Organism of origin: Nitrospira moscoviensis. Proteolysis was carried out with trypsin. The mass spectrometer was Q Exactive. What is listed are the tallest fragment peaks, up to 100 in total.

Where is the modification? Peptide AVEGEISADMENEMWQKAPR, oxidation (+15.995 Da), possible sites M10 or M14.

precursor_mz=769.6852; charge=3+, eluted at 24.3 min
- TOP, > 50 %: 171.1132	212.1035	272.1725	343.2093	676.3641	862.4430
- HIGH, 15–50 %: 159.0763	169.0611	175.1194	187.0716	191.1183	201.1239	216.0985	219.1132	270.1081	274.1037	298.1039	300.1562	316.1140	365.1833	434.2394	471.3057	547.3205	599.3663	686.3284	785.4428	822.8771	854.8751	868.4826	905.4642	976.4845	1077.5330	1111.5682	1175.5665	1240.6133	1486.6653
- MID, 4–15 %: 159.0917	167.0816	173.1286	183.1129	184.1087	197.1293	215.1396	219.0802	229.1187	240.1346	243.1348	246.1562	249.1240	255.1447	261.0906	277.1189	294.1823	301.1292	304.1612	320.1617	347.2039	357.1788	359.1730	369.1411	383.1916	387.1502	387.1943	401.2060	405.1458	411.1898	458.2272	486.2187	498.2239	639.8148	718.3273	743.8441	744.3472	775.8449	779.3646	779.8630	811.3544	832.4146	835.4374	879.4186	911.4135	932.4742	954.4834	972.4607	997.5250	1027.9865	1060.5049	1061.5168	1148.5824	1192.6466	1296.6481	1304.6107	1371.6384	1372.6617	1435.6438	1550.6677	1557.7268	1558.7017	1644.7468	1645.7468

Modified at M14: AVEGEISADMENEM[+15.9949]WQKAPR. Modification at M14 explains y7 at 932.4742, y9 at 1175.5665 and y10 at 1304.6107; modification at M10 does not.

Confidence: almost certain
Identified fragments:
y1 +R: 175.1194
y2 +P: 272.1725
y3 +A: 343.2093
y4 +K: 471.3057
y5 +Q: 599.3663
y6 +W: 785.4428
y7 +M[+15.9949]: 932.4742
y8 +E: 1061.5168
y9 +N: 1175.5665
y10 +E: 1304.6107
y11 +M: 1435.6438
y11++: 718.3273
y12 +D: 1550.6677
y12++: 775.8449
y13++ +A: 811.3544
y14++ +S: 854.8751
y15++ +I: 911.4135
b2 +AV: 171.1132
b3 +E: 300.1562
b4 +G: 357.1788
b5 +E: 486.2187
b7 +IS: 686.3284
y2-NH3: 255.1447
y7-CH4SO: 868.4826
y7-NH3++: 458.2272
y8-CH4SO: 997.5250
y9-CH4SO: 1111.5682
y10-CH4SO: 1240.6133
y12-CH4SO++: 743.8441
y13-CH4SO++: 779.3646
y14-CH4SO: 1644.7468
y14-CH4SO++: 822.8771
y15-CH4SO++: 879.4186
internal SAD: 274.1037
internal EGE-H2O: 298.1039
internal EGE: 316.1140
internal EISA: 401.2060
internal SADM: 405.1458
W immonium: 159.0917
y12-CH4SO++ 13C: 744.3472
y13-CH4SO++ 13C: 779.8630
y14-CH4SO 13C: 1645.7468